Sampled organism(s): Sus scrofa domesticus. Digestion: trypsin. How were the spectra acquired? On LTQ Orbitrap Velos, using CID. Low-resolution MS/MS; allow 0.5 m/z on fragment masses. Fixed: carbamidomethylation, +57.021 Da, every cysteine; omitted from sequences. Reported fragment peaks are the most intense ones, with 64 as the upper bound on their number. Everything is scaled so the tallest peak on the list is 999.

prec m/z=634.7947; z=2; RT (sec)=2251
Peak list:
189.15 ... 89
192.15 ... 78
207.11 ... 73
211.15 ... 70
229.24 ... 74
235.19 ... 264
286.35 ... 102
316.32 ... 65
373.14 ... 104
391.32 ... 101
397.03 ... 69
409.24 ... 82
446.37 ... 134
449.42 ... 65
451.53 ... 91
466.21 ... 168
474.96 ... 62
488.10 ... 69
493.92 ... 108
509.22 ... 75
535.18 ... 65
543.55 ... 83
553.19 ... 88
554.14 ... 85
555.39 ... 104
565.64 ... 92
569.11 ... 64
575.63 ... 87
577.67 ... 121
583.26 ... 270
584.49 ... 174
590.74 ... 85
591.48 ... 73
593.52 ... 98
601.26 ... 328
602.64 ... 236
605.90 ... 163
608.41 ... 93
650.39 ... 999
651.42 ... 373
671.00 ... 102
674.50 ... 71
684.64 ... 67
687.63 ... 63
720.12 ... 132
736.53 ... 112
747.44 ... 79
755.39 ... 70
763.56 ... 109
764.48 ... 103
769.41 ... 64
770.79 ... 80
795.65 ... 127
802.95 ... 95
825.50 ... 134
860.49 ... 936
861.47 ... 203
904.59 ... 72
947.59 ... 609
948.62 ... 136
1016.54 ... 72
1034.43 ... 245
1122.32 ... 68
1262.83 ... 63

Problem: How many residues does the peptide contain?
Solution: Length: 11 residues.

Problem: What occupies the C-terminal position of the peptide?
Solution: Lysine, symbol K.

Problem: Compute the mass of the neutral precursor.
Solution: The m/z less the proton mass (1.00728), all multiplied by 2, is 1267.575 Da.

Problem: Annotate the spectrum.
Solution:
mz,ion
466.21,y3
553.19,y4
650.39,y5
763.56,y6
860.49,y7
947.59,y8
1034.43,y9
235.19,b2
409.24,b4
904.59,b9
449.42,y3-NH3
535.18,y4-H2O
1016.54,y9-H2O
391.32,b4-H2O
488.10,b5-H2O
601.26,b6-H2O
207.11,a2
591.48,a6
651.42,y5 13C
861.47,y7 13C
948.62,y8 13C

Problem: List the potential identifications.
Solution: M[+15.9949]SSSPLPSTW[+31.9898]K
Probability correct: 0.90

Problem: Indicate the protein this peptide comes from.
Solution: Protein MENT (C4H1orf56, A0A8D0XNL4), residues 149 to 159 (shared; other genes: 1).